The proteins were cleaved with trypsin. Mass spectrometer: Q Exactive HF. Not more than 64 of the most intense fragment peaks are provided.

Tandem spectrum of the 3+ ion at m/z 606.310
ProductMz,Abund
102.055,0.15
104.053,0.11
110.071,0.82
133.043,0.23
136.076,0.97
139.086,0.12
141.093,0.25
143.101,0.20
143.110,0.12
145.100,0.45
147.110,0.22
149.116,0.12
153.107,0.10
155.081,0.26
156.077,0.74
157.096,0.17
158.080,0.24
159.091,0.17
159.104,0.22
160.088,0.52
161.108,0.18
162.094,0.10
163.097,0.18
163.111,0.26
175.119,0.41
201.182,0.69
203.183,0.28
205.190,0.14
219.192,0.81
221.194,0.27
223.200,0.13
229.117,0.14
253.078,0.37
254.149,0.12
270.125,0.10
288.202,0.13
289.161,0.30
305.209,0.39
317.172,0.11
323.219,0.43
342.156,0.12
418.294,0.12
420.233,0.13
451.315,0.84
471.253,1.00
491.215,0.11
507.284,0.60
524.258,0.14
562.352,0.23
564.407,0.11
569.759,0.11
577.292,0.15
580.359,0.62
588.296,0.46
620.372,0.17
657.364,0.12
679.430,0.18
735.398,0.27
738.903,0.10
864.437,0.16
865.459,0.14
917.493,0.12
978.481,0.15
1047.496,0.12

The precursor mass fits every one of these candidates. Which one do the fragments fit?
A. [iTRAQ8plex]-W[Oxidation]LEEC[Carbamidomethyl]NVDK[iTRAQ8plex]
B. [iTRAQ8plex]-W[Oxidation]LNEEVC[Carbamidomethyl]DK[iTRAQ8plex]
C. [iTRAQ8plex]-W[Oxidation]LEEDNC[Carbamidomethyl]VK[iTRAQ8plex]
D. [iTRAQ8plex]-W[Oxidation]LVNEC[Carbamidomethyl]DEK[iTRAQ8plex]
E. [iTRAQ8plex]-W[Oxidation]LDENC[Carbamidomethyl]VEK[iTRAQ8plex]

The answer is E. Series b and y, matched ions: 3 for A, 3 for B, 3 for C, 4 for D and 9 for E.

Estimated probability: 90%
Fragment annotation: y1 = 451.315, y2 = 580.359, y3 = 679.430, y4²⁺ = 420.233, b1 = 507.284, b2 = 620.372, b3 = 735.398, b4 = 864.437, b5 = 978.481, y2-H2O = 562.352, E immonium = 102.055, C(cam) immonium = 133.043, W immonium = 159.091